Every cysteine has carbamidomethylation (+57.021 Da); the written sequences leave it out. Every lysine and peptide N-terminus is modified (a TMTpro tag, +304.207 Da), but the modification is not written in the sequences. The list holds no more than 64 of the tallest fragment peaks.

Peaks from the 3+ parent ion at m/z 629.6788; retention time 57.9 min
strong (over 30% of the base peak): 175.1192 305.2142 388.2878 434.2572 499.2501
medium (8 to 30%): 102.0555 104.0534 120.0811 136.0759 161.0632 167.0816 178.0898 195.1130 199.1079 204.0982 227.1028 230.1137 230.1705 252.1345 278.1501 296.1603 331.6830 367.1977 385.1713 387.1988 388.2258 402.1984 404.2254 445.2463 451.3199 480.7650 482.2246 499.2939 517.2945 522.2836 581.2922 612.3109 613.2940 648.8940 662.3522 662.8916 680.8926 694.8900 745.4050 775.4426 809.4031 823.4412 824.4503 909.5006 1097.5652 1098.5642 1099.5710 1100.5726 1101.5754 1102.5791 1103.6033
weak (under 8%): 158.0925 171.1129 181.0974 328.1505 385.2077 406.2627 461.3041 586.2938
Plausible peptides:
  EM(ox)IDFKPPTAN [firm]
Modified residues: oxidation on M2; Calculated mass: 1886.0105 Da; Precursor error: +2.2 ppm; Bonds covered: 6 of 10; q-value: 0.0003; Stretches of unproven order: I3-D4, F5-K6, P8-T9, A10-N11
Marked peaks: y(5) = 499.25, cleaved tag = 305.21, b(1) = 434.26, y(5)-NH3 = 482.22, y(4) = 402.20, Imm-F = 120.08, b(4)-CH4SO = 745.41, Imm-M = 104.05, b(2) = 581.29, b(6)++ = 694.89, Imm-E = 102.06, internal PPTA = 367.20, internal PPT = 296.16, b(4) = 809.40, y(4)-NH3 = 385.17, b(2)-CH4SO = 517.29, internal PPT-H2O = 278.15, y(2) = 204.10, a(1) = 406.26

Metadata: The origin of the sample is Arabidopsis thaliana. Conditions of this sample: material: seedlings; medium: MS solid medium. The proteins were cleaved with trypsin. How were the spectra acquired? On Q Exactive HF, using HCD.